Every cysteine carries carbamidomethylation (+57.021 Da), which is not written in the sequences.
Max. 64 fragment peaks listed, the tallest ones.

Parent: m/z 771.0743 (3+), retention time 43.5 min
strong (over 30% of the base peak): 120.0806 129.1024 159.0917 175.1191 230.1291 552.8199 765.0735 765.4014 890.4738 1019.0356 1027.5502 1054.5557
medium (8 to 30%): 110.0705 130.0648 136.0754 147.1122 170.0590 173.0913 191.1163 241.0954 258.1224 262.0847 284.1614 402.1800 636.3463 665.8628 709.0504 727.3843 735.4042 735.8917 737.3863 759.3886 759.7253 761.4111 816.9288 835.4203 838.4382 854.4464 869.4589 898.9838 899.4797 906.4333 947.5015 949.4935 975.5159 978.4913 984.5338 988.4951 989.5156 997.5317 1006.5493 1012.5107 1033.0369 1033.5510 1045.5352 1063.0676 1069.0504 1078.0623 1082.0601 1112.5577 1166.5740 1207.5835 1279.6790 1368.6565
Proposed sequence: WASGIFYRPEQLARLGQYR
Confidence: strong, 90%
Chemical formula: C107H159N31O27
Share of listed intensity explained: 64%
Neutral mass: 2310.201 Da
Order taken from the database: S3-G4, F6-R8, P9-E10, Q11-R14, L15-Y18
Peak annotations:
m/z 120.0806: imm. F
m/z 136.0754: imm. Y
m/z 159.0917: imm. W
m/z 175.1191: y1
m/z 230.1291: a2
m/z 258.1224: b2
m/z 402.1800: b4
m/z 552.8199: y9²⁺
m/z 636.3463: y5
m/z 665.8628: y11²⁺
m/z 709.0504: y18³⁺
m/z 735.4042: y12-NH3²⁺
m/z 765.0735: parent-H2O³⁺
m/z 765.4014: parent-NH3³⁺
m/z 816.9288: y13-NH3²⁺
m/z 838.4382: b14²⁺
m/z 890.4738: y14-NH3²⁺
m/z 898.9838: y14²⁺
m/z 899.4797: y14²⁺ iso1
m/z 975.5159: y16-NH3²⁺
m/z 1019.0356: y17-NH3²⁺
m/z 1027.5502: y17²⁺
m/z 1054.5557: y18-NH3²⁺
m/z 1063.0676: y18²⁺
m/z 1069.0504: b18²⁺
m/z 1207.5835: b10

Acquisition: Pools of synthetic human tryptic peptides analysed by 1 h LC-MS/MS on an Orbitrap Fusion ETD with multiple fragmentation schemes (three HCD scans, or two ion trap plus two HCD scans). Sample conditions: run type: standard. Fragmentation | HCD. No biological sample was used; the peptides were synthesised.